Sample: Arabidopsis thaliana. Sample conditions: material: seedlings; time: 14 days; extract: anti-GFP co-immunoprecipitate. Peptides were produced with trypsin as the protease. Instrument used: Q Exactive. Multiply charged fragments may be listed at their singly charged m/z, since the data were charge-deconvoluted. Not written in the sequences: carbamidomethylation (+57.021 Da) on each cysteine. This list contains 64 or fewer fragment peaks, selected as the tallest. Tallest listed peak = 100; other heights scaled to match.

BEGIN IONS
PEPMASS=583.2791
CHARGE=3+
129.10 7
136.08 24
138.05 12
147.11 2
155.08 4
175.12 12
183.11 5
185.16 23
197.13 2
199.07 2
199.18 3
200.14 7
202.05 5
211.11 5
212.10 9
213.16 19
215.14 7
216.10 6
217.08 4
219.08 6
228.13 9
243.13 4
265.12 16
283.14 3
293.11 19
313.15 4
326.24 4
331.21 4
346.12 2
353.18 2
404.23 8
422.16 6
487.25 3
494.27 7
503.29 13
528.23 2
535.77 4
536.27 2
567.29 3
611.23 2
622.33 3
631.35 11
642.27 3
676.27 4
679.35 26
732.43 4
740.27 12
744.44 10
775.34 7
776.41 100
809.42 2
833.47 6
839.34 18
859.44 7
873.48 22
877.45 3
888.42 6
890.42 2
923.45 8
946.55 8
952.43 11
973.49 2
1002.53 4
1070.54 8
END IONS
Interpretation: LNTDESPNTPGQYGVR - almost certain, 99%
Modifications: none
Chemical formula: C73H114N22O28
Theoretical neutral mass: 1746.8173 Da
Precursor mass error: -1.0 ppm
Intensity explained: 47%
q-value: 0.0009
Assignments: 776.41 [y7+] | 679.35 [y6+] | 136.08 [immonium Y] | 175.12 [y1+] | 228.13 [b2+] | 212.10 [int. PN] | 1070.54 [y10-H2O+] | 859.44 [y8-H2O+] | 494.27 [y4+] | 200.14 [a2+] | 216.10 [int. NT] | 211.11 [b2-NH3+] | 313.15 [int. PNT] | 217.08 [int. TD] | 535.77 [y10-H2O++] | 155.08 [int. PG] | 331.21 [y3+] | 622.33 [y5+] | 877.45 [y8+] | 283.14 [int. PGQ] | 642.27 [b6-H2O+] | 487.25 [y9-H2O++] | 536.27 [y10-NH3++] | 199.07 [int. TD-H2O] | 346.12 [int. TDE] | 973.49 [y9-H2O+]